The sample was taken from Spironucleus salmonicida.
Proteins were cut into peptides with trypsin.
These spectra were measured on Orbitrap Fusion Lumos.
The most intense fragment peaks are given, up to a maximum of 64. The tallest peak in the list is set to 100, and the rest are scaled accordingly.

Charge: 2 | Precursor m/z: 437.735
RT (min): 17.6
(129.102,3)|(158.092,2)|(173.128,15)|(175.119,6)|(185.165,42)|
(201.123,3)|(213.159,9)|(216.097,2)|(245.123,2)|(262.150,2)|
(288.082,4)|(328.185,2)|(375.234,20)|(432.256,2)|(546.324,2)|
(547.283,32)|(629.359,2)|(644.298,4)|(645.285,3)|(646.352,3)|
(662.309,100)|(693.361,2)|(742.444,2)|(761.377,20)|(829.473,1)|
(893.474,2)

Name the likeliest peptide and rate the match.
LVDGDLSR, probability 0.99

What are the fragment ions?
y1-NH3 at 158.09, int. LS-CO at 173.13, y1 at 175.12, a2 at 185.17, int. LS at 201.12, b2 at 213.16, y2-NH3 at 245.12, y2 at 262.15, int. DGD at 288.08, b3 at 328.19, y3 at 375.23, y5 at 547.28, y6-H2O at 644.30, y6-NH3 at 645.29, y6 at 662.31, y7 at 761.38

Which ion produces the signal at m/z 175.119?
The signal at m/z 175.119 corresponds to y1, namely the last residue (R), charge 1+.

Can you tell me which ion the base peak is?
Peak at m/z 662.309, assigned y6: the last 6 residues (DGDLSR), charge 1+.